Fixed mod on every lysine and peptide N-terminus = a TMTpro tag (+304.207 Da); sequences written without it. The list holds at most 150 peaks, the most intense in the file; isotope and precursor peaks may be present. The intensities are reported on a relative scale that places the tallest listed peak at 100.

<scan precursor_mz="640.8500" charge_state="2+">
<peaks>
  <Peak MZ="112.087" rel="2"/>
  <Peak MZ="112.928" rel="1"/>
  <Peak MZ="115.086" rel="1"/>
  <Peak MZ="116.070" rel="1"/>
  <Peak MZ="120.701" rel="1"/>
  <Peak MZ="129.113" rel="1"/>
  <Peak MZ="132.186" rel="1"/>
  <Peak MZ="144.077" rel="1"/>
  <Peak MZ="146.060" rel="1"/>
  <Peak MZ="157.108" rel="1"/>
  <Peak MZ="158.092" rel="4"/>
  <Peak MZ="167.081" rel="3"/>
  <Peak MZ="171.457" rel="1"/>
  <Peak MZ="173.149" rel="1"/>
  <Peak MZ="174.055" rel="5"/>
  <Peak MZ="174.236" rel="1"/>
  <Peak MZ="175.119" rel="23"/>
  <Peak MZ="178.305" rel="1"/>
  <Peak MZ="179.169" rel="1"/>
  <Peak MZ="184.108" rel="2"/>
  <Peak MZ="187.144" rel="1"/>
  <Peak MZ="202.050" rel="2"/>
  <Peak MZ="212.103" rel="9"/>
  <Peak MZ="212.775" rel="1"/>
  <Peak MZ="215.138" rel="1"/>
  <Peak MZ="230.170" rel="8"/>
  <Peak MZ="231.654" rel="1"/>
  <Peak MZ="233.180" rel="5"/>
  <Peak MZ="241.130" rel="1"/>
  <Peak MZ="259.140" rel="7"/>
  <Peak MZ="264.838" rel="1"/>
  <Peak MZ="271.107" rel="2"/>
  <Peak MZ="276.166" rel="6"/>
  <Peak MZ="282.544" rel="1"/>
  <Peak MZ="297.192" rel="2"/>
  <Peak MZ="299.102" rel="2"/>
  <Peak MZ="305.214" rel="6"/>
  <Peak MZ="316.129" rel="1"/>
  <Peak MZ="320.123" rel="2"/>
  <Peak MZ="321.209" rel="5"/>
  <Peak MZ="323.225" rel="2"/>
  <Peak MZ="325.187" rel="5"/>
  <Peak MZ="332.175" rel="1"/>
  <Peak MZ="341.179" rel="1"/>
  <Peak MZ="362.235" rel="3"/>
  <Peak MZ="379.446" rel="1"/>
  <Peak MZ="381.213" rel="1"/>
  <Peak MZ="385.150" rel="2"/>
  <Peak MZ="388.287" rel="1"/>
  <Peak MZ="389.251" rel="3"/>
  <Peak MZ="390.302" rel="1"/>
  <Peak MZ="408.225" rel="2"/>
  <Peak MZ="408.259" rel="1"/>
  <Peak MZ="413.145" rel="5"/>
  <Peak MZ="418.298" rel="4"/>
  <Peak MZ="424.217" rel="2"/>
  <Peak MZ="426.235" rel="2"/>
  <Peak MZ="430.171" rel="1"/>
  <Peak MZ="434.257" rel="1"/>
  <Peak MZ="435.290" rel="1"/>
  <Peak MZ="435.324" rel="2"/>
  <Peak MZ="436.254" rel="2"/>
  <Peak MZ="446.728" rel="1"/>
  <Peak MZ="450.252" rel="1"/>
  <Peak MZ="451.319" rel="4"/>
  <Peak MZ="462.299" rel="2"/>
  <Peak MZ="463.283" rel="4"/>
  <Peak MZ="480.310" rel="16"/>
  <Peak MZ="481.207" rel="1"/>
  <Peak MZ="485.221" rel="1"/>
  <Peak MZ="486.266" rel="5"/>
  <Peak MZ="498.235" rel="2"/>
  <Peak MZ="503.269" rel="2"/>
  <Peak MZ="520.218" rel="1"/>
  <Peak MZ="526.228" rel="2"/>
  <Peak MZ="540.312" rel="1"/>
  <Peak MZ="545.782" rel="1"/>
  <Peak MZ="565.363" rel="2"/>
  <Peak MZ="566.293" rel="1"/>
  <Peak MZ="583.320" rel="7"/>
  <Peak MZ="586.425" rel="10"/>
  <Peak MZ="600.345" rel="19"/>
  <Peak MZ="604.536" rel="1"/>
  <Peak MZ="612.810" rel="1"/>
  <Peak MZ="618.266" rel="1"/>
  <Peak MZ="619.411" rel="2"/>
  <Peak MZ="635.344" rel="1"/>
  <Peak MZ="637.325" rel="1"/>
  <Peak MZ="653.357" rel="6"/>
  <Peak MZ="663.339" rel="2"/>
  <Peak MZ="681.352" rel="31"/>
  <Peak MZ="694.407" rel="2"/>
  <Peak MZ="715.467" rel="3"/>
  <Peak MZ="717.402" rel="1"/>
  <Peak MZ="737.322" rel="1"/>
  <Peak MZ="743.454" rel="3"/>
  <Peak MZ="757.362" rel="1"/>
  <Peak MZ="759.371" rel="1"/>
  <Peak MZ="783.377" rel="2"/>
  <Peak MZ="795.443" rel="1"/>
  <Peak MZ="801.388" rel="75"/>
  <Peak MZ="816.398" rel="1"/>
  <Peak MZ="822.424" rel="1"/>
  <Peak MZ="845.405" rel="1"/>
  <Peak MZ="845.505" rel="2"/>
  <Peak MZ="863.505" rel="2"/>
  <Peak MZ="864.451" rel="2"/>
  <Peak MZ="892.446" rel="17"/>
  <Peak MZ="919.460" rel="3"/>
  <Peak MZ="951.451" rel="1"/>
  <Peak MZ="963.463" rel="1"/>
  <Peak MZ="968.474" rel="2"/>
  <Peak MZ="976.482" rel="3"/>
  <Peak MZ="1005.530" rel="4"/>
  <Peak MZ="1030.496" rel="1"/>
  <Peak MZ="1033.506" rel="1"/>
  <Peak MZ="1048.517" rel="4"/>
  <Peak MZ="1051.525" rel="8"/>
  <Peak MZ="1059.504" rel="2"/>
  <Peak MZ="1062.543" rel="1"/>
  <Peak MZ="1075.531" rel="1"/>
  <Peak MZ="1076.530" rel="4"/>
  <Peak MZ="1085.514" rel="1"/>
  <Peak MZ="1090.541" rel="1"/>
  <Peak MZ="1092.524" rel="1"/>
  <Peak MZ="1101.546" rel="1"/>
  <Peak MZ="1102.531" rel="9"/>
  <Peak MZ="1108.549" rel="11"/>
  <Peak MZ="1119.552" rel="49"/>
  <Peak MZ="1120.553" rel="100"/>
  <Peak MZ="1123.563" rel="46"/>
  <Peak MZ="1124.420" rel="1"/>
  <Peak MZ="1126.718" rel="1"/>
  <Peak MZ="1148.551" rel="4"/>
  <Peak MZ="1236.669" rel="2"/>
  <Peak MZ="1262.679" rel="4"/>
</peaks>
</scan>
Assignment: GTW(diox)PNITR - strong
Molecular formula: C50[13C]7H90N14[15N]2O17
Calculated monoisotopic mass: 1279.6845 Da
Error: +0.7 ppm
Share of listed intensity explained: 36%
Bond coverage: 6 of 7
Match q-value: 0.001
Protein: Putative mitochondrial transporter UCP3 (Ucp3, P56501)
Position in protein: 177-184
Observed mass: 1279.685 Da
Order not fixed by the main ion series: P4-N5
Annotated peaks: 175.119 [y1+] | 276.166 [y2+] | 389.251 [y3+] | 600.345 [y5+] | 919.460 [y7+] | 362.235 [b1+] | 463.283 [b2+] | 681.352 [b3+] | 892.446 [b5+] | 1005.530 [b6+] | 157.108 [y1-H2O+] | 158.092 [y1-NH3+] | 259.140 [y2-NH3+] | 486.266 [y4-NH3+] | 583.320 [y5-NH3+] | 801.388 [y6-NH3+] | 663.339 [b3-H2O+] | 435.290 [a2+] | 653.357 [a3+] | 864.451 [a5+] | 325.187 [internal PNI] | 426.235 [internal PNIT] | 430.171 [internal W(diox)PN] | 112.087 [imm. R-NH3] | 129.113 [imm. R] | 305.214 [intact tag]

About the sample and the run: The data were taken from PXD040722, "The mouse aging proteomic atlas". Species sampled: Mus musculus. Experimental condition: strain: C57BL/6J; genotype: wild type; mixed in run: ages 6, 15, 24 and 30 months. The peptides result from digestion with trypsin. Run on Orbitrap Fusion Lumos.